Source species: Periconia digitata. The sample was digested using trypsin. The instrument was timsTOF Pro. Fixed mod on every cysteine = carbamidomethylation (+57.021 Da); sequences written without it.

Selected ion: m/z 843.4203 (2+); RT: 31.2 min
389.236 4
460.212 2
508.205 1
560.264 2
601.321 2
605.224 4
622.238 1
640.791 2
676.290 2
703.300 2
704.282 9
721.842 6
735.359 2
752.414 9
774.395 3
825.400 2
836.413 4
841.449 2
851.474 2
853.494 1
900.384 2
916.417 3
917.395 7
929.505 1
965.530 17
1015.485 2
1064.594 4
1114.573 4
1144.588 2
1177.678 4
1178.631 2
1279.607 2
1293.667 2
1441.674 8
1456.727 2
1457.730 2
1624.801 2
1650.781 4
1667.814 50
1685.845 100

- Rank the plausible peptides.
  QTYDNVNVYTVLEK (confidence 99%)

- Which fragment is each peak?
  965.530 is y8 | 704.282 is b6-NH3 | 752.414 is y6 | 917.395 is b8-NH3 | 389.236 is y3 | 605.224 is b5-NH3 | 1064.594 is y9 | 916.417 is b8-H2O | 1293.667 is y11 | 703.300 is b6-H2O | 1457.730 is y12 isotope | 1178.631 is y10 | 1456.727 is y12 | 851.474 is y7 | 1279.607 is b11-H2O | 622.238 is b5 | 508.205 is b4

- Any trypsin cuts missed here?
  Zero missed sites.

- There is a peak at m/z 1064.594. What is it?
  For m/z 1064.594, the assignment is y9: the last 9 residues (VNVYTVLEK), charge 1+.